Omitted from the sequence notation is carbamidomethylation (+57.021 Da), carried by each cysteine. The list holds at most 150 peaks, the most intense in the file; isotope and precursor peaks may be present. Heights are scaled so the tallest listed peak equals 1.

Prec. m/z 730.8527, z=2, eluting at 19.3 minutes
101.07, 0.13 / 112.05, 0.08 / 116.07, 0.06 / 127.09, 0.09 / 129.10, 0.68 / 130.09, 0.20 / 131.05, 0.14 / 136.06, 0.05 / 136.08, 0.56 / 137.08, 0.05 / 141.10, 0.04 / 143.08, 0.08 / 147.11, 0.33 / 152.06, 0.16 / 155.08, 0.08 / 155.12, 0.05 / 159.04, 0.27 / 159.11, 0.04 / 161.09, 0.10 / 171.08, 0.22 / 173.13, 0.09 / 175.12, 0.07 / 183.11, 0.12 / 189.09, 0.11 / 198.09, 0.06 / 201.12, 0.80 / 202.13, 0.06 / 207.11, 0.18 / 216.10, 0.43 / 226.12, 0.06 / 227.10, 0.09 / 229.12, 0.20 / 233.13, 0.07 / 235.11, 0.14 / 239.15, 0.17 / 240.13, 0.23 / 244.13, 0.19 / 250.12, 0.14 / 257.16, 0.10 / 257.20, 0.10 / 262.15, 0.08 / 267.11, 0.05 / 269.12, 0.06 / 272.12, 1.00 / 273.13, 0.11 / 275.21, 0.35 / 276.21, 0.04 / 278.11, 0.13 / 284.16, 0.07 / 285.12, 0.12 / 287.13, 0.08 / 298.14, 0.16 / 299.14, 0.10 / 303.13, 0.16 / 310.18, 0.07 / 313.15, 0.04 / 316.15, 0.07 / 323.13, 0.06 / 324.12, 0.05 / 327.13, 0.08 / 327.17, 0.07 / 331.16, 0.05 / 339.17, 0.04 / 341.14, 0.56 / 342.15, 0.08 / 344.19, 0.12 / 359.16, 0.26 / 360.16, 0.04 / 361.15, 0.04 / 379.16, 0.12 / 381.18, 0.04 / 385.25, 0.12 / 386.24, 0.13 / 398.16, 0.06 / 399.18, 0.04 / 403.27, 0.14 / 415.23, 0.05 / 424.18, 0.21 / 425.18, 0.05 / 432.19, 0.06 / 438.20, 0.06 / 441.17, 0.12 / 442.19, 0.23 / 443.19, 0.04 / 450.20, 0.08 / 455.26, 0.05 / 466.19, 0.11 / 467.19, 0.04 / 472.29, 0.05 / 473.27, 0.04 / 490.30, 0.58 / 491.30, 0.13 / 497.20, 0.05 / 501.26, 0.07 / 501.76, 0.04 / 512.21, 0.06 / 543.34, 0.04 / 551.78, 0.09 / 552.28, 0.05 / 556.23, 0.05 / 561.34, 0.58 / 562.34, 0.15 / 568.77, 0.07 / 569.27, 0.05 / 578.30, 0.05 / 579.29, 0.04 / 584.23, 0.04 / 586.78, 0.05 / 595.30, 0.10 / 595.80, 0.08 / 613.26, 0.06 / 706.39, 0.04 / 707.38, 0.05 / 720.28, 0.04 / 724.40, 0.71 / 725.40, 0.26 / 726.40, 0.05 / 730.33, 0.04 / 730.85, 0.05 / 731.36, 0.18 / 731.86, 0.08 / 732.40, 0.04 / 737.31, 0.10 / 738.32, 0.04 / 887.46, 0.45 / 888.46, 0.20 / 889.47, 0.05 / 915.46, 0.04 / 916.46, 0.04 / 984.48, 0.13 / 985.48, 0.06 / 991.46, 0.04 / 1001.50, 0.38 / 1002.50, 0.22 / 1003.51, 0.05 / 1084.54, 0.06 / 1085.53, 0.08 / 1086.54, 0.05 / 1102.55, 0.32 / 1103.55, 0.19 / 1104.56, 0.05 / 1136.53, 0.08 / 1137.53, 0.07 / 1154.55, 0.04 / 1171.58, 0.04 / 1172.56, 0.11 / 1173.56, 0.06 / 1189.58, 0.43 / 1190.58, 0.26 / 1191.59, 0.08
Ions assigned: 101.07 imm(Q) | 129.10 y_1-H2O | 130.09 y_1-NH3 | 131.05 a_1 | 136.08 imm(Y) | 137.08 imm(Y) isotope | 147.11 y_1 | 159.04 b_1 | 161.09 internal ST-CO | 171.08 internal ST-H2O | 173.13 internal IS-CO | 183.11 internal IS-H2O | 189.09 internal ST | 198.09 internal TN-H2O | 201.12 internal IS | 202.13 internal IS isotope | 207.11 internal YA-CO | 216.10 internal TN | 235.11 internal YA | 244.13 a_2 | 250.12 internal NY-CO | 257.16 internal QK | 257.20 y_2-H2O | 269.12 internal ASQ-H2O | 272.12 b_2 | 273.13 b_2 isotope | 275.21 y_2 | 276.21 y_2 isotope | 278.11 internal NY | 285.12 internal STN-H2O | 287.13 internal ASQ | 299.14 internal YY-CO | 303.13 internal STN | 327.13 internal YY | 331.16 a_3 | 341.14 b_3-H2O | 342.15 b_3-H2O isotope | 344.19 internal SQK | 359.16 b_3 | 360.16 b_3 isotope | 361.15 internal TNY-H2O | 379.16 internal TNY | 385.25 y_3-H2O | 386.24 y_3-NH3 | 403.27 y_3 | 415.23 internal ASQK | 441.17 internal NYY | 442.19 b_4-H2O | 443.19 b_4-H2O isotope | 450.20 internal YASQ | 466.19 internal STNY | 467.19 internal STNY isotope | 472.29 y_4-H2O | 473.27 y_4-NH3 | 490.30 y_4 | 491.30 y_4 isotope | 501.26 y_8^2 | 501.76 y_8^2 isotope | 512.21 internal NYYA | 551.78 y_9^2 | 552.28 y_9^2 isotope | 556.23 b_5-H2O | 561.34 y_5 | 562.34 y_5 isotope | 586.78 y_10-NH3^2 | 706.39 y_6-H2O | 707.38 y_6-NH3 | 720.28 b_6-NH3 | 724.40 y_6 | 725.40 y_6 isotope | 726.40 y_6 2nd isotope | 730.85 parent^2 | 737.31 b_6 | 738.32 b_6 isotope | 887.46 y_7 | 888.46 y_7 isotope | 889.47 y_7 2nd isotope | 984.48 y_8-NH3 | 985.48 y_8-NH3 isotope | 1001.50 y_8 | 1002.50 y_8 isotope | 1003.51 y_8 2nd isotope | 1084.54 y_9-H2O | 1085.53 y_9-NH3 | 1086.54 y_9-NH3 isotope | 1102.55 y_9 | 1103.55 y_9 isotope | 1104.56 y_9 2nd isotope | 1171.58 y_10-H2O | 1172.56 y_10-NH3 | 1173.56 y_10-NH3 isotope | 1189.58 y_10 | 1190.58 y_10 isotope | 1191.59 y_10 2nd isotope
Leading candidate: (carb)-DISTNYYASQKK
Confidence: high, 99%
Competing matches: n/a
PTMs: carbamylation on the N-terminus
Calculated monoisotopic mass: 1459.6943 Da
Precursor mass error: -2.4 ppm
Cleavages seen: 11 of 11
From protein: Endoplasmin (HSP90B1, P14625)
Position in protein: 672-683
Organism: Homo sapiens
Observed mass: 1459.691 Da

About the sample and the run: Taxonomy: Homo sapiens. Sample details: material: lung tissue; clinical group: lung squamous cell carcinoma tumor; method: label-free LC-MS/MS, Q Exactive, basic reversed-phase fractionation; fraction: bRPLC fraction 05. Digestion enzyme: trypsin. For these spectra the fragmentation method was HCD.